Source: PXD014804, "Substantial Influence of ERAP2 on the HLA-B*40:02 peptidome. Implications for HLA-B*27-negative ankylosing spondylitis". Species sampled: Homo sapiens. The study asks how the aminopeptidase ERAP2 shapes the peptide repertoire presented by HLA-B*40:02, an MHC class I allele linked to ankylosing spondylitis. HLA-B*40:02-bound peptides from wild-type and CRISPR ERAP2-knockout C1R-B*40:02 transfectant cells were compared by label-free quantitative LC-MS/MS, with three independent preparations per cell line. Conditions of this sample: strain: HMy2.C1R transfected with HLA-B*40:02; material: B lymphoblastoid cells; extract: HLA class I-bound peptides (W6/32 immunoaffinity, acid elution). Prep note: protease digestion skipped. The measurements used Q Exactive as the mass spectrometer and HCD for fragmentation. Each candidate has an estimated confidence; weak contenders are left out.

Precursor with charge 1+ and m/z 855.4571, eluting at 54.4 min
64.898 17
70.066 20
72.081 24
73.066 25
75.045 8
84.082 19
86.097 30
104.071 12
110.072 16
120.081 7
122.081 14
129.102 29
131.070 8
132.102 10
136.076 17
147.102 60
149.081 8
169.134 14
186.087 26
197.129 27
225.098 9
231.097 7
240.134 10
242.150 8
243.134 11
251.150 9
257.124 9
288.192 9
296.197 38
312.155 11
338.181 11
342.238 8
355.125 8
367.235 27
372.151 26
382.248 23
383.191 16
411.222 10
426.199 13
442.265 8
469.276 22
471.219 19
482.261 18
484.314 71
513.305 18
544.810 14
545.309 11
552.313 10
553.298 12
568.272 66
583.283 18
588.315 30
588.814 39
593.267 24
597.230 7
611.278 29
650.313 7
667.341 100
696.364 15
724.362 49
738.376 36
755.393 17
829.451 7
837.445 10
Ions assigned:
m/z 288.192: y3
m/z 484.314: y5
m/z 186.087: b2
m/z 257.124: b3
m/z 372.151: b4
m/z 568.272: b6
m/z 667.341: b7
m/z 738.376: b8
m/z 355.125: b4-NH3
m/z 650.313: b7-NH3
m/z 837.445: precursor-H2O
m/z 296.197: internal PVV
m/z 312.155: internal DPV
m/z 367.235: internal PVVA
m/z 383.191: internal ADPV
m/z 411.222: internal DPVV
m/z 70.066: immonium P
m/z 72.081: immonium V
Best candidate: GQADPVVAV
Assignment confidence: 0.98
Modified residues: none; Calculated monoisotopic mass: 854.4498 Da; Share of listed intensity explained: 39%; Cleavages seen: 6 of 8; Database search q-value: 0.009; Protein: Huntingtin (HTT, P42858); Observed mass: 854.450 Da; Stretches of unproven order: G1-Q2, P5-V6